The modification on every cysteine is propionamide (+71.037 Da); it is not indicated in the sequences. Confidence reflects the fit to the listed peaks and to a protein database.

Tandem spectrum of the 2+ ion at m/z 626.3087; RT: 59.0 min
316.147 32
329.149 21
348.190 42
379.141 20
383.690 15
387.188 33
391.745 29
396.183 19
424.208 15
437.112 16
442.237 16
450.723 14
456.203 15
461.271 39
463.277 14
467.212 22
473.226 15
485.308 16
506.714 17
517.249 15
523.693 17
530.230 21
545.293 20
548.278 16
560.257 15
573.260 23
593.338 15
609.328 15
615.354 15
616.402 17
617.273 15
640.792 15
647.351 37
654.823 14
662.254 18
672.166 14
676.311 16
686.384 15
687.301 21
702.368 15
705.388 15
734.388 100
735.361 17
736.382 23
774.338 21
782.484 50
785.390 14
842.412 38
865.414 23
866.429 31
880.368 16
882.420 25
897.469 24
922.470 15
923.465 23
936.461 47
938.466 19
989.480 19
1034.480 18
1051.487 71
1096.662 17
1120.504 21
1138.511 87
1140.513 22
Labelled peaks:
348.190: y3 +NSK
461.271: y4 +L
647.351: y5 +W
734.388: y6 +S
865.414: y7 +M
936.461: y8 +A
1051.487: y9 +D
1138.511: y10 +S
316.147: b3 +ISD
387.188: b4 +A
424.208: y7-H2O^2
1034.480: y9-NH3
517.249: y9-H2O^2
1120.504: y10-H2O
First choice: ISDAMSWLNSK 0.99
Mods: none; Formula: C54H86N14O18S; Calculated mass: 1250.5965 Da; Precursor mass error: +5.0 ppm; Cleavages seen: 8 of 10; Source protein: Heat shock 70 kDa protein 4L (HSPA4L, O95757); Species: Homo sapiens; Observed mass: 1250.603 Da; Peptide ends: one end was not made by the enzyme

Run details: The sample was taken from Homo sapiens. The sample: material: cerebral cortex; clinical group: Alzheimer disease; extract: sarkosyl-insoluble fraction. The proteins had been digested by trypsin. MS used: timsTOF Pro.